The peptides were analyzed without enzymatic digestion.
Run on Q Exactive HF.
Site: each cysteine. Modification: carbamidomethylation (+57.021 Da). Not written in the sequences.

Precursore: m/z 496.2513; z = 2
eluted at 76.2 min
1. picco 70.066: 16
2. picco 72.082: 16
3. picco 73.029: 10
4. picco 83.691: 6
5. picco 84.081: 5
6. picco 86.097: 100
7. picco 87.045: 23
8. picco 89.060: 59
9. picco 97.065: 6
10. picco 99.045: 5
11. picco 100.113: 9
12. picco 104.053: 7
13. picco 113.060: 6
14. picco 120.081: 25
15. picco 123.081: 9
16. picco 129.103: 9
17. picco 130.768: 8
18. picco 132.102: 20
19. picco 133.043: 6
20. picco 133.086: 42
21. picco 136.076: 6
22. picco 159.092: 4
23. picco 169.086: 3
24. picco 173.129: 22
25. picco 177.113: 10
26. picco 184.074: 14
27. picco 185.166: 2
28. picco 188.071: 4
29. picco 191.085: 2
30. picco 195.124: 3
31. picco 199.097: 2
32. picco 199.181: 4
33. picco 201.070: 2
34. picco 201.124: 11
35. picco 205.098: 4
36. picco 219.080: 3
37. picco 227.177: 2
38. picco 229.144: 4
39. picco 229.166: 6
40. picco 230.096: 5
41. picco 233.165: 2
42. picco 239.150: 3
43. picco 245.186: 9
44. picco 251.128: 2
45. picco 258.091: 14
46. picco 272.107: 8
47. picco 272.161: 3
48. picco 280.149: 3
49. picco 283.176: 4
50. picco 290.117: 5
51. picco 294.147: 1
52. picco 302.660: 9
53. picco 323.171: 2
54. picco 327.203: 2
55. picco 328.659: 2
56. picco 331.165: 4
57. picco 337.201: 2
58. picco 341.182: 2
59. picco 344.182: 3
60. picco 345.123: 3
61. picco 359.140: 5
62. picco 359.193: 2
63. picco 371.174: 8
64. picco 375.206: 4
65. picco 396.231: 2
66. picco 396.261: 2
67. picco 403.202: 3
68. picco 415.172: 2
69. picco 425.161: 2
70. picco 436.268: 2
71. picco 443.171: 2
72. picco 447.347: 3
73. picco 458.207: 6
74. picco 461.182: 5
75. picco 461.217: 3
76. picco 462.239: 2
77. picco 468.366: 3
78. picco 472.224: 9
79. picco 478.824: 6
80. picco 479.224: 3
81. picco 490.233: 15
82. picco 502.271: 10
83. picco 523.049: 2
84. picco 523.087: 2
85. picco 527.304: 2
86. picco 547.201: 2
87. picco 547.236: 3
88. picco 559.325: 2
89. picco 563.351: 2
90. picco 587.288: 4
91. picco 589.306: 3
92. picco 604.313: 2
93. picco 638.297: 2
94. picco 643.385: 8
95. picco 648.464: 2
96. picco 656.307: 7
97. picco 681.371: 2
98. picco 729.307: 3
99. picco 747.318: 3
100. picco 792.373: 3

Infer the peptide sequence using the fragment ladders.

With m/z 496.2513 and charge 2+, the precursor has a neutral mass of 990.488 Da.

In the y series, reading runs from the C-terminus and begins at water plus a proton (19.018):
y1 132.102: +113.084 = L/I
y2 245.186: +113.084 = L/I
y4 502.271: +257.085 = a gap that may be C(+57.02) + P, or E + Q (this step gives no order)
y5 589.306: +87.035 = S
From: last y ion; to: whole peptide (MH+); difference: 402.19 = a gap that this step does not resolve

b ladder, starting at 1.007 for a proton, read from the N-terminus:
b2 219.080: +218.073 = a gap that may be A + M(+15.99), or M + S (this step gives no order)
b3 290.117: +71.037 = A
b4 403.202: +113.085 = L/I
b5 490.233: +87.031 = S
b6 587.288: +97.055 = P
b7 747.318: +160.030 = C(+57.02)
What remains between the final b ion and the whole peptide (MH+, less water)? 226.17 = perhaps L/I + L/I

Partial sequence: {218.073}ALSPCLL. L = Leu or Ile.

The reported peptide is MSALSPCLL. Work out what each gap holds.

218.073 Da is MS, whose residues add up to 218.073.
Its calculated mass is 990.488 Da, and the precursor gives 990.488.

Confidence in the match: high, 99%
Assignments: 86.097 = imm L/I; 132.102 = y1; 70.066 = imm P; 490.233 = b5; 502.271 = y4; 472.224 = b5-H2O; 245.186 = y2; 272.107 = b3-H2O; 371.174 = int(PCL); 104.053 = imm M; 133.043 = imm C(cam); 458.207 = int(LSPC); 290.117 = b3; 587.288 = b6; 375.206 = a4; 747.318 = b7; 403.202 = b4; 219.080 = b2; 729.307 = b7-H2O; 345.123 = int(SPC); 272.161 = int(SAL); 589.306 = y5; 359.193 = int(SALS); 462.239 = a5; 191.085 = a2; 201.070 = b2-H2O; 227.177 = y2-H2O